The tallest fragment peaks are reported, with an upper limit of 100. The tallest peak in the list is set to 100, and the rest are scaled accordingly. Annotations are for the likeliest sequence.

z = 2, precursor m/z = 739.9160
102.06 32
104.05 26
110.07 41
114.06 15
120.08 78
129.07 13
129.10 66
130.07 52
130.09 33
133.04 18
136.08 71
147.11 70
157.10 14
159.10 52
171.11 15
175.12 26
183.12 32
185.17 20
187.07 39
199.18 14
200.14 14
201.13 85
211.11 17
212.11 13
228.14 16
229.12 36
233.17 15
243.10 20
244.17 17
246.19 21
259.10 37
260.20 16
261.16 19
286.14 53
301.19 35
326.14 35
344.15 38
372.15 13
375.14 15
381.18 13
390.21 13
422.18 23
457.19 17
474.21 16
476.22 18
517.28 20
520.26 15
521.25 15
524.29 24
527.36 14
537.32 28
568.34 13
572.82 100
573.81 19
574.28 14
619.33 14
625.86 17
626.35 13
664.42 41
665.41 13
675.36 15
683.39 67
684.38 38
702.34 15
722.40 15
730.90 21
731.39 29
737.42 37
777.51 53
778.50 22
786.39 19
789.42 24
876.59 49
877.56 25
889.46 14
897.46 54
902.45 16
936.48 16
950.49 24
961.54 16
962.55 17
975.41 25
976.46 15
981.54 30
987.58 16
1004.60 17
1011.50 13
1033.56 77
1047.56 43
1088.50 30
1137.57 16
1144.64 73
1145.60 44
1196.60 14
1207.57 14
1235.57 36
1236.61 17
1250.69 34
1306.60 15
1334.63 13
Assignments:
  147.11 y1 +K
  244.17 y2 +P
  301.19 y3 +G
  527.36 y5 +LL
  664.42 y6 +H
  777.51 y7 +L
  568.34 y10++ +MQV
  625.86 y11++ +D
  229.12 b2 +EV
  344.15 b3 +D
  129.10 y1-H2O
  130.09 y1-NH3
  211.11 b2-H2O
  326.14 b3-H2O
  102.06 a1
  201.13 a2
  375.14 int DMQ
  104.05 immonium M
  110.07 immonium H
Suggested sequence: EVDMQVLHLLGPK - 0.99
Modifications: none
Chemical formula: C66H111N17O19S
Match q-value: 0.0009
Precursor neutral mass: 1477.817 Da
Specificity: one end was not made by the enzyme
Order taken from the database: E1-V2, M4-V6

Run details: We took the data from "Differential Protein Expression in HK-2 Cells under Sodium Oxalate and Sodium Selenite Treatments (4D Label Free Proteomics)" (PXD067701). This one is from Homo sapiens. Sample conditions: strain: HK-2; material: cells; treatment: sodium oxalate. Cleavage enzyme: trypsin. The instrument was Q Exactive, and the fragmentation method was HCD.